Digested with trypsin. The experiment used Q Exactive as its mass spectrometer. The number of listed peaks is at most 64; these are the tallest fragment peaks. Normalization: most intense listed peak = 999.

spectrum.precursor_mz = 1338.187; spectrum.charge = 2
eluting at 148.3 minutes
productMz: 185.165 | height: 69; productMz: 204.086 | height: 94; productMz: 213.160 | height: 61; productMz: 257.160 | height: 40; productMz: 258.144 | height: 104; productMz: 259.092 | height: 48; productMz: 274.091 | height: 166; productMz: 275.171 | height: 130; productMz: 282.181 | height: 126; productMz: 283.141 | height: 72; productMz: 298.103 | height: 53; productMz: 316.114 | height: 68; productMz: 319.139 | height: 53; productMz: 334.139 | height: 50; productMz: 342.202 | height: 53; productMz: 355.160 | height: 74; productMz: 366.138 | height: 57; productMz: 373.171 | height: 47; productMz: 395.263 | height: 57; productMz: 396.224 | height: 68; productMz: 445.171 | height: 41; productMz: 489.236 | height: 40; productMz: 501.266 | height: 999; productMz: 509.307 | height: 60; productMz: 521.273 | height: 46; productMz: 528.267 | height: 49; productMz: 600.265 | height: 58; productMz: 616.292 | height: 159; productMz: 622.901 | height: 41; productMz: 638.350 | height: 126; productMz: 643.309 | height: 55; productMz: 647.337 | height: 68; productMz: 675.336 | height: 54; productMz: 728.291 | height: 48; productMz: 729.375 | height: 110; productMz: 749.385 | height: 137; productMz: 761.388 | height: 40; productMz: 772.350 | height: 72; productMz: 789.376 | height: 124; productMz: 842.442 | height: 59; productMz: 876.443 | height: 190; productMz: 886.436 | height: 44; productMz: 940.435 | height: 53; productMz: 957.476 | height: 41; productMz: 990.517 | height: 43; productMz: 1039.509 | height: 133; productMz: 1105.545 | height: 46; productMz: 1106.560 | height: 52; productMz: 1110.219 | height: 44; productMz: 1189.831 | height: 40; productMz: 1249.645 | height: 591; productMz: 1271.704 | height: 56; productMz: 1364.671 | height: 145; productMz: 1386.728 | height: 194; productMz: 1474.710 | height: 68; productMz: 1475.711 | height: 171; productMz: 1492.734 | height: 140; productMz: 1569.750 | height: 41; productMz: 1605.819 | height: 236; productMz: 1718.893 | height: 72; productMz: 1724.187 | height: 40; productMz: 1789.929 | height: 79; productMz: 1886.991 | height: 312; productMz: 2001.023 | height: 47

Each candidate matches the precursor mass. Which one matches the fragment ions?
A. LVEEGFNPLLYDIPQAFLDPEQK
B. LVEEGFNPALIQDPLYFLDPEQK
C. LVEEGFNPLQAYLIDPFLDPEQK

Option B. A count of matched b and y ions gives 14 for A, 21 for B and 14 for C.

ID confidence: 0.99
Annotation: 275.171 -> y2, 501.266 -> y4, 616.292 -> y5, 729.375 -> y6, 876.443 -> y7, 1039.509 -> y8, 1249.645 -> y10, 1364.671 -> y11, 1492.734 -> y12, 1605.819 -> y13, 1718.893 -> y14, 1789.929 -> y15, 1886.991 -> y16, 2001.023 -> y17, 213.160 -> b2, 342.202 -> b3, 528.267 -> b5, 675.336 -> b6, 789.376 -> b7, 886.436 -> b8, 957.476 -> b9, 257.160 -> y2-H2O, 258.144 -> y2-NH3, 1474.710 -> y12-H2O, 1475.711 -> y12-NH3, 772.350 -> b7-NH3, 940.435 -> b9-NH3, 185.165 -> a2, 647.337 -> a6, 259.092 -> int(EE), 282.181 -> int(PAL), 283.141 -> int(NPA), 298.103 -> int(EEG-H2O), 316.114 -> int(EEG), 319.139 -> int(GFN), 334.139 -> int(EGF), 355.160 -> int(PEQ), 395.263 -> int(PALI), 396.224 -> int(NPAL), 489.236 -> int(DPLY), 521.273 -> int(PLYF), 638.350 -> int(PALIQD), 749.385 -> int(PLYFLD)